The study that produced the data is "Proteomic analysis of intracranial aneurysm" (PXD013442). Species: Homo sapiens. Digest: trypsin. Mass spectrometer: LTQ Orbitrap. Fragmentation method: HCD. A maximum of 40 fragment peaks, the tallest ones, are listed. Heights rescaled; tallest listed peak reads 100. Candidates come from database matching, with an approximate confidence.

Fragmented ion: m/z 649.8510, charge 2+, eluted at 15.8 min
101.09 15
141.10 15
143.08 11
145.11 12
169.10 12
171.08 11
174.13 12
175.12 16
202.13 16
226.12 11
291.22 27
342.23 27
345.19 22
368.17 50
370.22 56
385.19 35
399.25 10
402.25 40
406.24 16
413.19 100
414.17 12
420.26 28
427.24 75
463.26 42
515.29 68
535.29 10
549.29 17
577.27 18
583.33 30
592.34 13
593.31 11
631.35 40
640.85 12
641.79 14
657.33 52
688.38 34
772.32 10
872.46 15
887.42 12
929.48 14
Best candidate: [+144.1021]-GPAGPSGPAGK[+144.1021]D
ID confidence: firm
Elemental formula: C50[13C]6H91N15[15N]2O18
Error: +0.3 ppm
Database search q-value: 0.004
Organism: Homo sapiens
Cleavage: one end was not made by the enzyme
Identified fragments: y2 406.24 | y3 463.26 | y5 631.35 | y6 688.38 | y8 872.46 | y9 929.48 | y11^2 549.29 | b1 202.13 | b3 370.22 | b4 427.24 | b11^2 583.33 | b6-18 593.31 | a1 174.13 | a3 342.23 | a4 399.25 | prec-18^2 640.85 | PA-28 internal 141.10 | PA internal 169.10 | PAG internal 226.12 | intact tag 145.11